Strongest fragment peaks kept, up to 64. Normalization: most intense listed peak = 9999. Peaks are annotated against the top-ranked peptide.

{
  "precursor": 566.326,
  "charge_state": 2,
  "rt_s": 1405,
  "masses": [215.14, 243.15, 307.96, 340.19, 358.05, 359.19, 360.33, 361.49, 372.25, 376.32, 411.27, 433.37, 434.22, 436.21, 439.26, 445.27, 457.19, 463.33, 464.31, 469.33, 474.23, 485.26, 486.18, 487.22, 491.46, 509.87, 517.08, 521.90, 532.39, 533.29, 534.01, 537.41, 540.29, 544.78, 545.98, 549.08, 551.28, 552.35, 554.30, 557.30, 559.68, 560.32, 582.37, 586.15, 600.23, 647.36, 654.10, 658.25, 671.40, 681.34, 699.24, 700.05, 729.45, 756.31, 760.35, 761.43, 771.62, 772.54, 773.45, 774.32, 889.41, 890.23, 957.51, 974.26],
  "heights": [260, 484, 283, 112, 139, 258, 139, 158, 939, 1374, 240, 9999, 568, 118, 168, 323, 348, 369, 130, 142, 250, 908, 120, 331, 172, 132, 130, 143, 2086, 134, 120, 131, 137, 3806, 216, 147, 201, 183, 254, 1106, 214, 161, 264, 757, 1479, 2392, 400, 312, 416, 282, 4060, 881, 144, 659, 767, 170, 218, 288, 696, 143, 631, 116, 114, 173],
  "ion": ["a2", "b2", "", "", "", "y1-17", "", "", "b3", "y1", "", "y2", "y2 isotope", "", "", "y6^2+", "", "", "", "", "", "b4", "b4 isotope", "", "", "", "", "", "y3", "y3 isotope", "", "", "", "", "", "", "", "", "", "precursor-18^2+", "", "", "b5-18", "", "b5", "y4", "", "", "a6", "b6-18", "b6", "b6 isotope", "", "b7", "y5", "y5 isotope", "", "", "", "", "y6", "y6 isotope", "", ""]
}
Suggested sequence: IEELDVGK[TMT6plex], 0.99
Modified residues: a TMT 6/10/11-plex tag on K8; Theoretical neutral mass: 1130.6386 Da; Share of listed intensity explained: 71%; Cleavages seen: 6 of 7; Protein match: Type II inositol 1,4,5-trisphosphate 5-phosphatase (Inpp5b, Q8K337); Taxon: Mus musculus; Precursor neutral mass: 1130.637 Da; Order not shown by the fragments: I1-E2

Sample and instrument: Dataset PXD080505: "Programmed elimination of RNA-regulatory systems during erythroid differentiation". Organisms in this study: Homo sapiens and Mus musculus. Recorded for this sample: material: sorted blood reticulocytes; method: TMT multiplexed, SPS-MS3 with FAIMS; fraction: BPRP fraction 05. Cleavage enzyme: trypsin. Fragmentation was done with CID. Fragment m/z values are accurate only to about 0.5.